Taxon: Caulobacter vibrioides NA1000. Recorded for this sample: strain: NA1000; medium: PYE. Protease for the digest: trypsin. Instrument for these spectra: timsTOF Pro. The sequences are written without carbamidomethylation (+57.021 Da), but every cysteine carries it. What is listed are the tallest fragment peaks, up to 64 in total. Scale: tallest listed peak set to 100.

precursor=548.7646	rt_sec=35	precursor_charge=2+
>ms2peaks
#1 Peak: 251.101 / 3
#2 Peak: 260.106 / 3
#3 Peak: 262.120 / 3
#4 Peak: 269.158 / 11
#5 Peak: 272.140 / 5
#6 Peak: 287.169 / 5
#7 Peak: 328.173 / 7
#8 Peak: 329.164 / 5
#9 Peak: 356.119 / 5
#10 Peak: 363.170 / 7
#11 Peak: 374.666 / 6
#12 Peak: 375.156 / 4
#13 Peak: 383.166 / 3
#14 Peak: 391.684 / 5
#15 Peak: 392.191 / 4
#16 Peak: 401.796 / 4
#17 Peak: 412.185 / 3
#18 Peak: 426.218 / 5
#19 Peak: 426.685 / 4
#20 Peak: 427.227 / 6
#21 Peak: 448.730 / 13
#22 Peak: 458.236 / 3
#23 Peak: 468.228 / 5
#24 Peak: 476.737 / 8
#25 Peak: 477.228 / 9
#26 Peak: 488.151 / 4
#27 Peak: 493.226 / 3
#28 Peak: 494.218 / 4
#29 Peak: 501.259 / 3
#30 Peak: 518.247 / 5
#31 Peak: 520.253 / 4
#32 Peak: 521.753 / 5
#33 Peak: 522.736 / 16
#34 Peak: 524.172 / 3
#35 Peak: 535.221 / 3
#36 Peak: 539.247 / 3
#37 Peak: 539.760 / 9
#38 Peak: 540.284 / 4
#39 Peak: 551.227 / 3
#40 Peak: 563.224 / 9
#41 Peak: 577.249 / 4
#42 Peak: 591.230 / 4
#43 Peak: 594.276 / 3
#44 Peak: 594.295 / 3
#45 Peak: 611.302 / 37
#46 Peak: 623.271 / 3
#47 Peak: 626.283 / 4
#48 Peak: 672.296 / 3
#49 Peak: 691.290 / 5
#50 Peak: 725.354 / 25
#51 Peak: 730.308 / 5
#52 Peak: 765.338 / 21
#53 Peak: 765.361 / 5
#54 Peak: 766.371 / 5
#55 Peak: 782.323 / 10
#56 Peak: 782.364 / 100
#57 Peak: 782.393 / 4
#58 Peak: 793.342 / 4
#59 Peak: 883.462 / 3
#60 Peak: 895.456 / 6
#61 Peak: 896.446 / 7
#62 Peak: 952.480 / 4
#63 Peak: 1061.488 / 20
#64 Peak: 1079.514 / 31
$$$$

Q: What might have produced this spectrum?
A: GSGIGNANHNR (0.99)

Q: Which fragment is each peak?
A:
y7 782.364
y5 611.302
y6 725.354
y7-NH3 765.338
parent-H2O++ 539.760
y9++ 476.737
y6++ 363.170
y8 895.456
y3 426.218
y7++ 391.684
y2-NH3 272.140
b6-H2O 468.228
y10++ 520.253
y9 952.480
y7-NH3++ 383.166
b7-H2O 539.247
y5-NH3 594.276

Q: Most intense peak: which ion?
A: For m/z 782.364, the assignment is y7: the last 7 residues (GNANHNR), charge 1+.

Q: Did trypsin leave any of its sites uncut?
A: No missed sites.

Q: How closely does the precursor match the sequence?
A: Theoretical m/z = 548.7658, thus error = -2.1 ppm.

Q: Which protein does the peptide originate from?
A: TonB dependent receptor (CCNA_03615, A0A0H3CDK2), residues 108 to 118.